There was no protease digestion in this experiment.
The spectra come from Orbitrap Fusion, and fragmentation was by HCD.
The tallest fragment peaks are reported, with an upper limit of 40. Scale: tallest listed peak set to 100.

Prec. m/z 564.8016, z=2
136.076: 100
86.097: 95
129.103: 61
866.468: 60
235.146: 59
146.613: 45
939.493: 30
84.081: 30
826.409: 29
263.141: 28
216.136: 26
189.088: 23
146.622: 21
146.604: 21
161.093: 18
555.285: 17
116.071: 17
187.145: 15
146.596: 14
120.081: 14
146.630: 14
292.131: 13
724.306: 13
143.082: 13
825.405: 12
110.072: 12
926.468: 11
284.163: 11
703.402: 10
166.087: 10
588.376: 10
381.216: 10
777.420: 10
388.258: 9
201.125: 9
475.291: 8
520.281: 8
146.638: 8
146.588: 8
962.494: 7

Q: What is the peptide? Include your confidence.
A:
* YVYDLSKGLA	0.99

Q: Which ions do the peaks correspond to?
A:
136.076 immonium Y
86.097 immonium L/I
866.468 y8
235.146 a2
84.081 immonium K-NH3
263.141 b2
216.136 int(SK)
926.468 b8
703.402 y7
588.376 y6
388.258 y4
201.125 int(LS)
475.291 y5
520.281 b9 2+

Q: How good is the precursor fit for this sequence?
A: Computed m/z 564.8004, giving +2.1 ppm error.

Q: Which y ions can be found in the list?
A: y4, y5, y6, y7 and y8.

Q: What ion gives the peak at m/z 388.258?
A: The signal at m/z 388.258 corresponds to y4, namely the last 4 residues (KGLA), charge 1+.

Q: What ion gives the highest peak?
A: That's immonium Y at m/z 136.076, in other words the immonium ion of tyrosine.